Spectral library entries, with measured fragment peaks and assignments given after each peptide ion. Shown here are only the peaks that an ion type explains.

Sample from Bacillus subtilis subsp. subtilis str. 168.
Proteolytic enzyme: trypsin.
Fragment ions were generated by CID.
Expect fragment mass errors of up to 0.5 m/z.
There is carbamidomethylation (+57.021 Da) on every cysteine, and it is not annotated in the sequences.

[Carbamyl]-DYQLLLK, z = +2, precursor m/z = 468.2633
136.09[54] "imm Y"
147.04[137] "y1"
158.99[97] "b1"
242.28[85] "y2-18"
260.18[488] "y2"
322.08[90] "b2"
355.26[75] "y3-18"
373.25[298] "y3"
389.25[209] "y6^2+"
432.18[194] "b3-18"
450.22[356] "b3"
459.34[699] "parent-18^2+"
486.37[441] "y4"
545.27[76] "b4-18"
614.44[501] "y5"
658.40[161] "b5-18"
676.31[999] "b5"
677.12[52] "b5 M+1"
760.50[59] "y6-17"
777.52[807] "y6"
789.45[796] "b6"
Reliability: 85%